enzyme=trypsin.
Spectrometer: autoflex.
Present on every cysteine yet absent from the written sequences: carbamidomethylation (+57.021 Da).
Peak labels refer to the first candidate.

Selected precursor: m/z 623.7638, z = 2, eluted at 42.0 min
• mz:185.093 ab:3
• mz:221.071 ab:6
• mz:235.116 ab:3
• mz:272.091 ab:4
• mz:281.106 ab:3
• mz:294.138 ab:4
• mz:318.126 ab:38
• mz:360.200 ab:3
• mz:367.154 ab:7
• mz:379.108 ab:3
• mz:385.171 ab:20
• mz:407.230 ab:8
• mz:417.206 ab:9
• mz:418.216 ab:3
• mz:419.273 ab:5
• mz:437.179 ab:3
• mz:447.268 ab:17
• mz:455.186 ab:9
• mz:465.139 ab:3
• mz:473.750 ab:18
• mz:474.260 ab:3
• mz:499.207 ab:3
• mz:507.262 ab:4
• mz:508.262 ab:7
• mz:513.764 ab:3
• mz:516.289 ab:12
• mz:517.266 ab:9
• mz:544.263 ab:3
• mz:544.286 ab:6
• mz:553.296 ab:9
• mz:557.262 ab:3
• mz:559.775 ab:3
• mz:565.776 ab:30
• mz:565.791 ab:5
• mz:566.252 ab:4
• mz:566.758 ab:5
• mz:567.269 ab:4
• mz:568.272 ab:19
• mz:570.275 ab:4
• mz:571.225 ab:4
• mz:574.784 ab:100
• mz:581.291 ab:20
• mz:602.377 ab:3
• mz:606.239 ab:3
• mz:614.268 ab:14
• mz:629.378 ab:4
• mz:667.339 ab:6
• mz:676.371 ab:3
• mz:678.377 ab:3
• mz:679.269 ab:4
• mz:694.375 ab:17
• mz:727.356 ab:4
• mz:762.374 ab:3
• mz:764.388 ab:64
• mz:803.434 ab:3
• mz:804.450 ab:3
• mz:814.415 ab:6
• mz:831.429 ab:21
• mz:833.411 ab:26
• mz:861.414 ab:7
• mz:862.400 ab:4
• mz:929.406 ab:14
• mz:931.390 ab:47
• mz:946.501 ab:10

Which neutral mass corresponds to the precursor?
Taking the proton mass 1.00728 off the m/z and then multiplying by 2 gives 1245.513 Da.

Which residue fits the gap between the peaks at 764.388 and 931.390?
Measured gap 167.002 versus residue mass 166.998: a match to serine (S) with phosphorylation.

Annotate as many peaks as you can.
318.13,y3
455.19,y4
568.27,y5
667.34,y6
764.39,y7
931.39,y8
566.25,y10^2
679.27,b6
929.41,b8
557.26,b10^2
437.18,y4-H2O
833.41,y8-H3PO4
417.21,y8-H3PO4^2
946.50,y9-H3PO4
473.75,y9-H3PO4^2
517.27,y10-H3PO4^2
385.17,b4-H3PO4
465.14,b4-H2O
581.29,b6-H3PO4
694.38,b7-H3PO4
831.43,b8-H3PO4
508.26,b10-H3PO4^2
574.78,precursor-H3PO4^2
185.09,internal-PS
235.12,internal-HP
447.27,internal-PVLH
566.76,y10^2+i

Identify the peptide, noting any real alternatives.
  DSLS[+79.9663]PVLHPSD (0.99)

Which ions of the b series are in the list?
b6, b8 and b10.

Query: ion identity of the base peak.
m/z 574.784, ion precursor-H3PO4^2, the whole peptide after loss of phosphoric acid.

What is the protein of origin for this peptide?
GPN-loop GTPase 1 (GPN1, Q9HCN4), residues 311 to 321.

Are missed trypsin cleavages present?
There are none.